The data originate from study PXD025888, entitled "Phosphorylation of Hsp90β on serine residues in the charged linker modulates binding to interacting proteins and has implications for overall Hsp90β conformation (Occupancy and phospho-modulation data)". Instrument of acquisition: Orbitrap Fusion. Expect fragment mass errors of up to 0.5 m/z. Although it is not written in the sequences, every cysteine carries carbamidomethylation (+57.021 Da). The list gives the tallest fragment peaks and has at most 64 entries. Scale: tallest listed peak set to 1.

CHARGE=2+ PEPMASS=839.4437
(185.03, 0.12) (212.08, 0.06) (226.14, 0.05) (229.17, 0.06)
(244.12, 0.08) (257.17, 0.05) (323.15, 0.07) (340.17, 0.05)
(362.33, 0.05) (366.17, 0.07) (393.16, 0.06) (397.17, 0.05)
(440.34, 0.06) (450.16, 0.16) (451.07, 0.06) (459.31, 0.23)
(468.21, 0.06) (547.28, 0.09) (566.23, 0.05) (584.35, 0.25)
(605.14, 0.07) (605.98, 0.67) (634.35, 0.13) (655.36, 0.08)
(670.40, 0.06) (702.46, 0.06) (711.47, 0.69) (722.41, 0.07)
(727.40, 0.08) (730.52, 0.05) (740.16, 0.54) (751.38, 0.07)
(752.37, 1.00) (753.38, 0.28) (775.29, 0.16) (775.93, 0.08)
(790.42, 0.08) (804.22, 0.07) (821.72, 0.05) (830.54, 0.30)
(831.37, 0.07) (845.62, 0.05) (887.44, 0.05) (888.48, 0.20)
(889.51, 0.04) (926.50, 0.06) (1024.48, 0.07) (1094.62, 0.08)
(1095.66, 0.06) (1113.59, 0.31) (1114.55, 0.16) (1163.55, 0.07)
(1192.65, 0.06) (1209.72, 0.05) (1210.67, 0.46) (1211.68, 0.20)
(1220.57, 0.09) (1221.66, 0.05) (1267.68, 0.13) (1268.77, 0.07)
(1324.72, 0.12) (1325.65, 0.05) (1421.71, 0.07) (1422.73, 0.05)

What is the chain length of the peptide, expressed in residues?
It has 18 residues.

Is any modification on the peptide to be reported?
Yes. The peptide carries the following: a heavy SILAC label on K11 and a heavy SILAC label on R18.

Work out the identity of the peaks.
185.03 y1+ | 229.17 a4+ | 257.17 b4+ | 393.16 b6-H2O+ | 440.34 a7+ | 450.16 b7-H2O+ | 451.07 b7-H2O+ isotope | 468.21 b7+ | 547.28 b8-H2O+ | 566.23 y5-H2O+ | 584.35 y5+ | 605.98 y11++ | 634.35 y12++ or a9+ | 655.36 y6+ | 711.47 y14++ | 740.16 y15++ | 752.37 y7+ | 753.38 y7+ isotope | 775.29 y16++ | 790.42 b10+ | 830.54 p-H2O++ | 888.48 y8+ | 889.51 y8+ isotope | 926.50 b11+ | 1094.62 b13+ | 1113.59 y10+ | 1114.55 y10+ isotope | 1163.55 a14+ | 1192.65 y11-H2O+ | 1210.67 y11+ | 1211.68 y11+ isotope | 1267.68 y12+ | 1268.77 y12+ isotope | 1324.72 y13+ | 1325.65 y13+ isotope | 1421.71 y14+ | 1422.73 y14+ isotope

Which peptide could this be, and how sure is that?
AGAGPGGPPQK(+8)PAPSSQR(+10) (0.99)

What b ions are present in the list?
b4, b7, b10, b11 and b13.

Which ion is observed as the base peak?
m/z 752.37 is identified as y7+, representing the last 7 residues (PAPSSQR), charge 1+.

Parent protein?
U3 small nucleolar RNA-associated protein 18 homolog (UTP18, Q9Y5J1), residues 31 to 48.